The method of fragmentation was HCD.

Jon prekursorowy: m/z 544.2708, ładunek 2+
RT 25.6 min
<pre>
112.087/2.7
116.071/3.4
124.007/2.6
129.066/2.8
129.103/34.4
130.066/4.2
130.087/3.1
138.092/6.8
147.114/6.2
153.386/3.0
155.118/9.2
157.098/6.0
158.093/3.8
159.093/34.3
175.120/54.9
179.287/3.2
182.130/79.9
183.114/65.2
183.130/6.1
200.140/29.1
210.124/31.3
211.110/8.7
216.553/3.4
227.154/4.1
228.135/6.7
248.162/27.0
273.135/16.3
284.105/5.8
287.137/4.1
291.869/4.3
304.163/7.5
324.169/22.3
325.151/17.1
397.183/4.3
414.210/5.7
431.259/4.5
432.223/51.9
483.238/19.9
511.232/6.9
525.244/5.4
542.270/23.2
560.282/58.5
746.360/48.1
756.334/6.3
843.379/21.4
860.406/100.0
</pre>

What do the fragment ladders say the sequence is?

The neutral mass is 1086.527 Da for the 2+ precursor at m/z 544.2708.

From the C-terminus, the y series, with water plus one proton (19.018) as its origin:
y1 175.120: +156.102 = R
y2 304.163: +129.043 = E
y3 432.223: +128.060 = Q
y4 560.282: +128.059 = Q
y5 746.360: +186.078 = W
y6 860.406: +114.046 = N
Remaining mass between the last y ion and MH+: 227.13 = perhaps A + R, or L/I + N, or Q + V (order unknown)

So far the sequence reads [gap 227.13]NWQQER, with masses in place of the unread parts.

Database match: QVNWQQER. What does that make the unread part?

Gap 227.13 -> QV (227.127)
Whole peptide: calculated 1086.521 Da, measured 1086.527.

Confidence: 99%
Fragment assignments:
* 860.406 = y6
* 560.282 = y4
* 175.120 = y1
* 432.223 = y3
* 746.360 = y5
* 159.093 = immonium W
* 210.124 = b2-H2O
* 200.140 = a2
* 542.270 = y4-H2O
* 324.169 = b3-H2O
* 843.379 = y6-NH3
* 325.151 = b3-NH3
* 211.110 = b2-NH3
* 304.163 = y2
* 511.232 = b4-NH3
* 228.135 = b2
* 414.210 = y3-H2O
* 287.137 = y2-NH3
* 158.093 = y1-NH3
* 112.087 = immonium R-NH3